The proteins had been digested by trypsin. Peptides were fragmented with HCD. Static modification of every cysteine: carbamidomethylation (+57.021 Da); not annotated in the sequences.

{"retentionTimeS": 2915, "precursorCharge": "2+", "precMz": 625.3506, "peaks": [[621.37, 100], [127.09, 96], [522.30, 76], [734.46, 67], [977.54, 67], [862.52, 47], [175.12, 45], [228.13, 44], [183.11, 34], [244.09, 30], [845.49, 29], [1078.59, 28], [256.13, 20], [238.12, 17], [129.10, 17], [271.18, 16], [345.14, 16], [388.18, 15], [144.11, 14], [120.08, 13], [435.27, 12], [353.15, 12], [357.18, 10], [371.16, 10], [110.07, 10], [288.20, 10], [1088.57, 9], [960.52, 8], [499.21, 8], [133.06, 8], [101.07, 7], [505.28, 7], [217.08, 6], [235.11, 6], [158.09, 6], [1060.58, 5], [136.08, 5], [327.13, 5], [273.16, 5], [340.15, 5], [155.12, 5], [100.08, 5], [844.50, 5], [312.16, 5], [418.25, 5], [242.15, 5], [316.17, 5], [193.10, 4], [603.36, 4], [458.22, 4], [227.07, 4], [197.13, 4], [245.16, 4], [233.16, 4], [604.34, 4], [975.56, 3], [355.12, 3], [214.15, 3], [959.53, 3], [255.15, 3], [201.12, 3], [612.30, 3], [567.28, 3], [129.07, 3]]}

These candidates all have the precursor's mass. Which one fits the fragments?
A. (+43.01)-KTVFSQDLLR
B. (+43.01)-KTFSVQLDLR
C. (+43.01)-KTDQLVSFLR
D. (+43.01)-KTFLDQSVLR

(+43.01)-KTDQLVSFLR, choice C. b and y ions that find a matching peak: 5 for A, 5 for B, 11 for C and 5 for D.

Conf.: 0.99
Peak labels: Q immonium 101.07, F immonium 120.08, a1 144.11, y1-NH3 158.09, y1 175.12, QL-CO internal 214.15, TD internal 217.08, SF internal 235.11, QL internal 242.15, DQ internal 244.09, a2 245.16, b2-H2O 255.15, b2-NH3 256.13, y2-NH3 271.18, b2 273.16, y2 288.20, TDQ-H2O internal 327.13, TDQ internal 345.14, DQL internal 357.18, b3-NH3 371.16, b3 388.18, y3-NH3 418.25, y3 435.27, TDQL internal 458.22, b4-NH3 499.21, y4-NH3 505.28, y4 522.30, y5-H2O 603.36, y5-NH3 604.34, b5-NH3 612.30, y5 621.37, y6 734.46, y7-H2O 844.50, y7-NH3 845.49, y7 862.52, y8-H2O 959.53, y8-NH3 960.52, y8 977.54, y9-H2O 1060.58, y9 1078.59